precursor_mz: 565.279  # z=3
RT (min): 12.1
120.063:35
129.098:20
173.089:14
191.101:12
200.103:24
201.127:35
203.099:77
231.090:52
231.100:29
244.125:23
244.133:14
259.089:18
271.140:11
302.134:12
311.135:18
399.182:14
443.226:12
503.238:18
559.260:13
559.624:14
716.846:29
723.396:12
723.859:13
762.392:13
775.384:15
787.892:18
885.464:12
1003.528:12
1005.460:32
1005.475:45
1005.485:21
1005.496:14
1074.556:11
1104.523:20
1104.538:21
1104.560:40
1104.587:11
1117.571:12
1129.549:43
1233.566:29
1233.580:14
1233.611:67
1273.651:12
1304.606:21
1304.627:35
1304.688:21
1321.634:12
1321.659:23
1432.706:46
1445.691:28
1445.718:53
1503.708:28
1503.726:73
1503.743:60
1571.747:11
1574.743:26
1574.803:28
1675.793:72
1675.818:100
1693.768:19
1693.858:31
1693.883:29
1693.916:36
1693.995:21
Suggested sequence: TEAQKGFQDVEAQAAT, firm
Molecular formula: C71H112N20O28
Calculated mass: 1692.7955 Da
Matched intensity: 30%
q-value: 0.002
Protein match: Bone marrow stromal antigen 2 (BST2, Q10589)
Residues the ladder does not order: T1-E2, Q4-F7, Q8-D9
Matched peaks: 120.06 y(1); 173.09 y(2)-18; 191.10 y(2); 203.10 a(2); 231.10 b(2); 244.13 y(3)-18; 271.14 b(5)-17^2; 302.13 b(3); 443.23 y(5)-18; 503.24 b(9)^2; 559.26 p-18^3; 716.85 b(13)^2; 723.86 y(14)-17^2; 762.39 b(7); 787.89 b(15)^2; 1005.46 b(9); 1104.54 b(10); 1233.58 b(11); 1304.61 b(12); 1432.71 b(13); 1445.69 y(14)-18; 1503.71 b(14); 1574.74 b(15)

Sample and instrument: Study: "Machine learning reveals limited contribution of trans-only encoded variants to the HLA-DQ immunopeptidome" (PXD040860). Organism of origin: Homo sapiens. The sample: run type: fraction series; strain: IHW09061; material: HLA-homozygous B lymphoblastoid cells; medium: RPMI with 15% fetal bovine serum and sodium pyruvate; extract: HLA-DQ-bound peptides (SPVL3 antibody affinity eluate); fraction: RP-HPLC fraction 19. No protease digestion was performed before the peptides were measured. Note that the instrument was TripleTOF 5600.